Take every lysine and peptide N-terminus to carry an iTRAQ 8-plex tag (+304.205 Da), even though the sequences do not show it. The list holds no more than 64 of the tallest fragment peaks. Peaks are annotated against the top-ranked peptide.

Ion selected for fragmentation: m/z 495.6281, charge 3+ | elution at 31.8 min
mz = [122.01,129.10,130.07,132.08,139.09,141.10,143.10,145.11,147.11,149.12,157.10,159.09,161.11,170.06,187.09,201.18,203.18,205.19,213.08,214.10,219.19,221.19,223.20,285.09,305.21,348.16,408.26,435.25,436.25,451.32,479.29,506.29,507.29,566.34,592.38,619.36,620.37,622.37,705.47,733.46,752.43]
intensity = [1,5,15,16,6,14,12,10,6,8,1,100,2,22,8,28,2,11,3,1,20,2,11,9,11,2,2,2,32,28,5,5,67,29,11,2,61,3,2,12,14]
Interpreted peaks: immonium W (159.09), tag ion (305.21), a1 (408.26), b1 (436.25), y1 (451.32), a2 (479.29), b2 (507.29), y2 (566.34), a3 (592.38), b3 (620.37), a4 (705.47), b4 (733.46), y3 (752.43)
Top hit: MALIWDK
Reliability: very strong
Other candidates: none found
Mods: only the fixed ones
Precursor error: -3.9 ppm
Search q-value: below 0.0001
From protein: Dihydropyrimidinase like 3 (A0A3Q1GHY4)
Protein positions: 362-368
Organism: Acanthochromis polyacanthus
Measured neutral mass: 1483.862 Da
Residues whose order the peaks leave open: none

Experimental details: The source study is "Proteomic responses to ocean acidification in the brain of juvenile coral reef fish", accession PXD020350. Sample origin: Acanthochromis polyacanthus. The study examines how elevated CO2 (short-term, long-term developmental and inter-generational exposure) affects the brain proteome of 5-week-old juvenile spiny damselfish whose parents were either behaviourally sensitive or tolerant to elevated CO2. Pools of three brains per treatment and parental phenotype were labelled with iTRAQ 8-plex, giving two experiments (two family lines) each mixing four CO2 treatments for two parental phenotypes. Whole brain proteins from AllPrep flow-through, acetone precipitated, urea lysis, trypsin digestion, Sep-Pak desalting, iTRAQ 8-plex labelling of pooled samples, SCX fractionation into 15 fractions, nanoLC-MS/MS on Q Exactive HF, positive mode, top-10 HCD, three technical replicates. Sample details: material: whole brain; time: juvenile, 5 weeks old; extract: protein, tryptic peptides, SCX fractionated; mixed channels: control and elevated CO2 (short-term, long-term, inter-generational) for sensitive and tolerant parental phenotypes. The sample was digested using trypsin. What were the spectra measured on? Q Exactive HF.